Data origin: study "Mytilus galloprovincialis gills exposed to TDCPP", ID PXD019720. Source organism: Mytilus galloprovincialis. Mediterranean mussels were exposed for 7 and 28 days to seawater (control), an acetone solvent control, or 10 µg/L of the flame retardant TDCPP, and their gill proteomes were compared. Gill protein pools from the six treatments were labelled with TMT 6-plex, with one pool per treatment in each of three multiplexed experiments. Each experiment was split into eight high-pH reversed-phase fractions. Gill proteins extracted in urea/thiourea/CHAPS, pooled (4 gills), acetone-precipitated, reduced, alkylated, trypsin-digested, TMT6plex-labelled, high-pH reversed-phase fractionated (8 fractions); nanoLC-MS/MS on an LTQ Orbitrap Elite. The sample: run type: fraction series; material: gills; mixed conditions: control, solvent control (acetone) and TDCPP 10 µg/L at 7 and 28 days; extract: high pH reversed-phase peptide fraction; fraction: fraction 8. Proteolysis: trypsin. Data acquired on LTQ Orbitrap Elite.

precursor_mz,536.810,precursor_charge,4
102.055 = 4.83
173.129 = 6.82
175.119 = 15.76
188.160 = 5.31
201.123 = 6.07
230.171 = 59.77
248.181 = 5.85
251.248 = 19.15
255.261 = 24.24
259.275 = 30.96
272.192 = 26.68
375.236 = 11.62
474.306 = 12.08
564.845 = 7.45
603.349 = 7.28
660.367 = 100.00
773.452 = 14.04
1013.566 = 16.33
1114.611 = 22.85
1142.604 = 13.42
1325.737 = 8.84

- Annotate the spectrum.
  175.119 -> y1, 375.236 -> y3, 474.306 -> y4, 603.349 -> y5, 660.367 -> y6, 773.452 -> y7, 272.192 -> b3+++, 564.845 -> b6++, 173.129 -> internal-VT-CO, 201.123 -> internal-VT, 102.055 -> E immonium, 230.171 -> whole tag

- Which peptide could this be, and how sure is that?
  [+229.1629]-ARK[+229.1629]NAENELGEVTVR (confident, 99%)

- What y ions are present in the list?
  y1, y3, y4, y5, y6 and y7.